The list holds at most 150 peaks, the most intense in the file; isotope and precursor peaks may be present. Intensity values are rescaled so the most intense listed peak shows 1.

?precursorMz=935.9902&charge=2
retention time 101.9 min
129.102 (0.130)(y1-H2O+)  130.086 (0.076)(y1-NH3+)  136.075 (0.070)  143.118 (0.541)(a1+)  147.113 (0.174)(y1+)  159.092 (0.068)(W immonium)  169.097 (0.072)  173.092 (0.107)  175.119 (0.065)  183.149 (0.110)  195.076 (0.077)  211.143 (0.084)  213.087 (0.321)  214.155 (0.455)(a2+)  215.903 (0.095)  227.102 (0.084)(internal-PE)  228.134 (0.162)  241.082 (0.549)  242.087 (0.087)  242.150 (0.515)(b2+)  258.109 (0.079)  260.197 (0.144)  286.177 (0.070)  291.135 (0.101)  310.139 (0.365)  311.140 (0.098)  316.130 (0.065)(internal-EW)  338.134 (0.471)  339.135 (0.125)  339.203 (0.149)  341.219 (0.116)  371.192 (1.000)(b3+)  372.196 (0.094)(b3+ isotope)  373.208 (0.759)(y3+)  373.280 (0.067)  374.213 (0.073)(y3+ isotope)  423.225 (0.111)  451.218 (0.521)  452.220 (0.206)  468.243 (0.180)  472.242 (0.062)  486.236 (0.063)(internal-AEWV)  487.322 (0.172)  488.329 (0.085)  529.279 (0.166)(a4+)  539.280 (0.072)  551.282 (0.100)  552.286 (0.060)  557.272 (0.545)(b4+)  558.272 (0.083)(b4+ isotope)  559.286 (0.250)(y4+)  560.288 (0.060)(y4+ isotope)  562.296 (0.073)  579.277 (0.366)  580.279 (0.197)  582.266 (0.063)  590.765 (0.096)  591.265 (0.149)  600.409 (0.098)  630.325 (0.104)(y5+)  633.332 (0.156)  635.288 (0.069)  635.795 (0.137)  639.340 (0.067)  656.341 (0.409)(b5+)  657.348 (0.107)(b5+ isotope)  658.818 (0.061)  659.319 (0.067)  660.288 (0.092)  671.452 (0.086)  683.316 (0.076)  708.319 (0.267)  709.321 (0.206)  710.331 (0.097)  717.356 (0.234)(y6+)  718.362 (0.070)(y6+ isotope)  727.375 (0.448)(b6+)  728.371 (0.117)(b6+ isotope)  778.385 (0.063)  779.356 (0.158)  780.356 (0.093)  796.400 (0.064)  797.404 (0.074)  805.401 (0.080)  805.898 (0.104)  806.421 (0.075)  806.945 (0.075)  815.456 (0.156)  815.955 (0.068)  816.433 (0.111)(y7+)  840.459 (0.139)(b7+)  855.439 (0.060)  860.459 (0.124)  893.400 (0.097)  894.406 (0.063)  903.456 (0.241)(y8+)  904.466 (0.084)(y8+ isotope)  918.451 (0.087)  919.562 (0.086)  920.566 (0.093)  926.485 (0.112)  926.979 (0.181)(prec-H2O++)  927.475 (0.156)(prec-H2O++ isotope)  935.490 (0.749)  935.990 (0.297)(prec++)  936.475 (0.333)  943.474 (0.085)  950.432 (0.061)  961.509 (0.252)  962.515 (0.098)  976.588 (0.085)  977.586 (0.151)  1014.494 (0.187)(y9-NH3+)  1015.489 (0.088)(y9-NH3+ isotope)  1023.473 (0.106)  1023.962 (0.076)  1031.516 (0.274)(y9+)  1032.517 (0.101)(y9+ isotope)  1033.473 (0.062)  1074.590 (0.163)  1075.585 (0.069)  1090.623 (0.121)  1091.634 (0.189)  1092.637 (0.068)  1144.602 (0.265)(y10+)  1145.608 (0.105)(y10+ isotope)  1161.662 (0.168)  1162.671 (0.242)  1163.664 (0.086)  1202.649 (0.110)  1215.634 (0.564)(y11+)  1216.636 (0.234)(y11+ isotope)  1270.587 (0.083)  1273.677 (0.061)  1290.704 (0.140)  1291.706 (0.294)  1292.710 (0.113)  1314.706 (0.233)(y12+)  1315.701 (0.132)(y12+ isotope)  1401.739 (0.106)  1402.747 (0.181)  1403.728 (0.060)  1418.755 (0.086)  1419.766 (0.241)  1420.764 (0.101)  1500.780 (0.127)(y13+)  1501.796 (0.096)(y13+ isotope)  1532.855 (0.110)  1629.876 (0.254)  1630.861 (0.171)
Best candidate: [Carbamidomethyl]-LAEWVAIQSVSAWPEK
Conf.: fair, 75%
Other candidates: other - speculative, 25%
Observed mass: 1869.966 Da

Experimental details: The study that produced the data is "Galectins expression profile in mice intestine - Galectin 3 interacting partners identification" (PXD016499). The sample is from Mus musculus. Enzyme used for proteolysis: trypsin. Fragmented using HCD.